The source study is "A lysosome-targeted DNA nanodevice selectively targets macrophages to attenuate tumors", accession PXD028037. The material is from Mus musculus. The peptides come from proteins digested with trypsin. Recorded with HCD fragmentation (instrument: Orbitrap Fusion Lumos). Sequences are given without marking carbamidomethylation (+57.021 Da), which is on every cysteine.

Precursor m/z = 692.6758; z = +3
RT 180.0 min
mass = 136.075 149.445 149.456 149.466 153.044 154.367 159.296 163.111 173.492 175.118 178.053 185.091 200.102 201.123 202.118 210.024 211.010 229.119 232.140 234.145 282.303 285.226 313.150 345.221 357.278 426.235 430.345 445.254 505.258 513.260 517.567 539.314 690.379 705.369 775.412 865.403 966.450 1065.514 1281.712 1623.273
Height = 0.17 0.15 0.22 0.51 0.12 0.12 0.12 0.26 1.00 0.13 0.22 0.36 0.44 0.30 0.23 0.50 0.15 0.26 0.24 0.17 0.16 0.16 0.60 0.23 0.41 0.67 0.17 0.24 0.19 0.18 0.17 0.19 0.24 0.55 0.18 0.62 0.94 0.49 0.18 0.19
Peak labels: 175.12 (y1); 185.09 (b2); 200.10 (internal AQ); 201.12 (internal VT); 232.14 (y2); 313.15 (b3); 345.22 (y3); 426.24 (b4); 505.26 (y4); 539.31 (b5); 705.37 (y6); 865.40 (y7); 966.45 (y8); 1065.51 (y9)
Interpretation: [+42.0106]-AAQLLEEDVVTCSICLGR - high
Mods: acetylation on the N-terminus | Calculated monoisotopic mass: 2075.0027 Da | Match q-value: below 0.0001 | Organism: Mus musculus | Measured neutral mass: 2075.006 Da | Order not fixed by the main ion series: A1-A2, E6-V9, S13-I14